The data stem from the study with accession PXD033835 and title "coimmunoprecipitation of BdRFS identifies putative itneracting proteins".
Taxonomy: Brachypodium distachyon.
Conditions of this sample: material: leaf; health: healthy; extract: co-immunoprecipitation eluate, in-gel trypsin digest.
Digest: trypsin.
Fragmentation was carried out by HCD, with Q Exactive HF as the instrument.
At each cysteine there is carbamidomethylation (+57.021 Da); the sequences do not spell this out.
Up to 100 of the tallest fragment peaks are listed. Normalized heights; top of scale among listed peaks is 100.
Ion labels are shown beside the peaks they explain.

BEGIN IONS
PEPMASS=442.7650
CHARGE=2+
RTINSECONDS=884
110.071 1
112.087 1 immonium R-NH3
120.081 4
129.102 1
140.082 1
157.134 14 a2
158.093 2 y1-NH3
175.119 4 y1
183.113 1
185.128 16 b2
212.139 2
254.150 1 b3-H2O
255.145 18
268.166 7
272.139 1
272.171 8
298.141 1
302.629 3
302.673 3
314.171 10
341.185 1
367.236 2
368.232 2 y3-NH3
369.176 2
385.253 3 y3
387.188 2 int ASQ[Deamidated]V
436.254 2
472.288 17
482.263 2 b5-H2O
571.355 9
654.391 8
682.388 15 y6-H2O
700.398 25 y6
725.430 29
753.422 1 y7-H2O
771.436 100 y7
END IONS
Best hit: IASQ[Deamidated]VPIR 85%; else IAQ[Deamidated]SVPIR 10%
Modifications: deamidation on Q4 | Formula: C39H69N11O12 | Calculated mass: 883.5127 Da | Precursor error: +3.1 ppm | Matched intensity: 59% | Bonds covered: 4 of 7 | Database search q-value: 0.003 | Neutral mass: 883.515 Da | Residues the ladder does not order: S3-V5, P6-I7